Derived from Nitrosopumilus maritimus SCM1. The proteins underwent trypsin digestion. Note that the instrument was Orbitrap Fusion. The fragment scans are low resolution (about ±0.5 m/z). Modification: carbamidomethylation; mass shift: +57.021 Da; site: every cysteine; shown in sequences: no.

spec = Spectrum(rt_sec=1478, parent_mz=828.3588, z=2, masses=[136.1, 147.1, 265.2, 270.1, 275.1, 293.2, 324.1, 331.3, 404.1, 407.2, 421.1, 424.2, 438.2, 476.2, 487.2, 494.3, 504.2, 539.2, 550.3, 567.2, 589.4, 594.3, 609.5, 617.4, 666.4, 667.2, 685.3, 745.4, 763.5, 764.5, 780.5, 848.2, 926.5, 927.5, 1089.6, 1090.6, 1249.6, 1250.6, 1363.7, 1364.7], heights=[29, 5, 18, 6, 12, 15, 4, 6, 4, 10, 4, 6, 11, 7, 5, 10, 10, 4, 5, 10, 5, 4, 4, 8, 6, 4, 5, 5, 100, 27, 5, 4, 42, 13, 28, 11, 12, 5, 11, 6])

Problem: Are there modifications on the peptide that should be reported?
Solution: No, none.

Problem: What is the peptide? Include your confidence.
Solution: YENCYYPGDYALK 99%

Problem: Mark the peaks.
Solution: 763.5 y7, 926.5 y8, 1089.6 y9, 764.5 y7 13C, 265.2 a2, 293.2 b2, 927.5 y8 13C, 1249.6 y10, 275.1 b2-H2O, 1363.7 y11, 1090.6 y9 13C, 567.2 b4, 407.2 b3, 494.3 y4, 331.3 y3, 666.4 y6, 1364.7 y11 13C, 1250.6 y10 13C, 550.3 b4-NH3, 147.1 y1, 745.4 y7-H2O, 539.2 a4, 609.5 y5

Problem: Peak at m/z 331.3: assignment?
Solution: The peak at m/z 331.3 is y3: the last 3 residues (ALK), charge 1+.

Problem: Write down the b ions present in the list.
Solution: b2, b3 and b4.